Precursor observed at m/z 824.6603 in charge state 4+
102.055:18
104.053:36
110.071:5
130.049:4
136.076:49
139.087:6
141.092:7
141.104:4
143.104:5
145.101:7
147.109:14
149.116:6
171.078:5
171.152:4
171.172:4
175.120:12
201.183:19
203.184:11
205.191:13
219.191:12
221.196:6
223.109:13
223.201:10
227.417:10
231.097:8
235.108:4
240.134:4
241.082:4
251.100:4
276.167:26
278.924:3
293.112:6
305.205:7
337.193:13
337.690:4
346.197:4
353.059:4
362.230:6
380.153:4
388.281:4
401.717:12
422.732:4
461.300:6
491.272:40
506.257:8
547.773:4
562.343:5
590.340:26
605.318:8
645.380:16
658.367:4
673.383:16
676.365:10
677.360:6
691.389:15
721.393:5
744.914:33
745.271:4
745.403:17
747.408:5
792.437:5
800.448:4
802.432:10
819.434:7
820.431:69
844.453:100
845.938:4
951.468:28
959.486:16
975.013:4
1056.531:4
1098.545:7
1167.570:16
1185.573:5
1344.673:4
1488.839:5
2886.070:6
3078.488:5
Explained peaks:
175.12 → y1
276.17 → y2
506.26 → y4
605.32 → y5
676.37 → y6
747.41 → y7
844.45 → y8
422.73 → y8++
959.49 → y9
1488.84 → y11
744.91 → y11++
362.23 → b1
491.27 → b2
590.34 → b3
691.39 → b4
820.43 → b5
951.47 → b6
1098.55 → b7
1185.57 → b8
673.38 → b4-H2O
802.43 → b5-H2O
1167.57 → b8-H2O
562.34 → a3
792.44 → a5
223.11 → internal SY-CO
231.10 → internal TE
235.11 → internal FS
240.13 → internal PAA
251.10 → internal SY
293.11 → internal YE
102.06 → immonium E
104.05 → immonium M
136.08 → immonium Y
Proposed peptide: [iTRAQ8plex]-GEVTEMFSYEESNPK[iTRAQ8plex]DPAAVTETR, 99%
Modifications: an iTRAQ 8-plex tag on the N-terminus and an iTRAQ 8-plex tag on K15; Share of listed intensity explained: 67%; Cleavages seen: 17 of 23; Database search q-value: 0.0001; Protein: Histocompatibility minor 13 (HM13, A0A452GAF7); Protein positions: 338-361; Measured neutral mass: 3294.612 Da; Stretches of unproven order: Y9-N13, P14-K15, T21-E22

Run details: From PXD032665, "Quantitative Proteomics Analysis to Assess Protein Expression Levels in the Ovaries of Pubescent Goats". Biological source: Capra hircus. Recorded for this sample: strain: Anhui white goat; material: ovary; itraq mix: prepubertal and pubertal ovaries. Cleavage enzyme: trypsin. Acquired on Q Exactive HF.